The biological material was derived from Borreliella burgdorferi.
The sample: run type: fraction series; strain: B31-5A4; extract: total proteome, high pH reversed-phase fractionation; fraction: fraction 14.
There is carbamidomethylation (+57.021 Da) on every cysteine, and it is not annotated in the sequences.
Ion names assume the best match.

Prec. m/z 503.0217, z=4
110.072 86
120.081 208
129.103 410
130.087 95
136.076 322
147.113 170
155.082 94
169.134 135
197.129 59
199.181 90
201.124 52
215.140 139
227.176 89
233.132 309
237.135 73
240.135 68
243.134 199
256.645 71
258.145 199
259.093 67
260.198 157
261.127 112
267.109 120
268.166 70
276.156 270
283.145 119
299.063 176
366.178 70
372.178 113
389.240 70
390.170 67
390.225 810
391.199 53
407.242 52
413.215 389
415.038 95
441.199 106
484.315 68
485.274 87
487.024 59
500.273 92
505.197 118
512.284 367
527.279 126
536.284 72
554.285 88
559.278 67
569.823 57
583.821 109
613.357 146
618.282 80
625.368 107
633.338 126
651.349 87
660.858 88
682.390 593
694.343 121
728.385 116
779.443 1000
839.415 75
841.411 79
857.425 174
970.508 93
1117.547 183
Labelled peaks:
110.072 → imm(H)
129.103 → y1-H2O
130.087 → y1-NH3
147.113 → y1
155.082 → int PG
197.129 → b2-CH4SO
215.140 → int LE-CO
233.132 → a2
237.135 → int VH
243.134 → int LE
256.645 → y4++
258.145 → y2-H2O
259.093 → int EE
261.127 → b2
267.109 → int HE
268.166 → int IPG
276.156 → y2
366.178 → int VHE
372.178 → int LEE
390.170 → b3
390.225 → y7++
407.242 → int GIVH
413.215 → y3
441.199 → b4-CH4SO
484.315 → int IKLE
487.024 → precursor-CH4SO++++
500.273 → int KLEE
505.197 → b4
512.284 → y4
554.285 → b5-CH4SO
559.278 → b9++
618.282 → b5
625.368 → y5
633.338 → int PGIVHE
682.390 → y6
779.443 → y7
1117.547 → b9
First choice: M[Oxidation]LEDIKLEEIPGIVHEK (99%)
Chemical formula: C89H149N21O29S; Calculated monoisotopic mass: 2008.0551 Da; Precursor error: +1.3 ppm; Cleavages seen: 12 of 16; Neutral mass: 2008.058 Da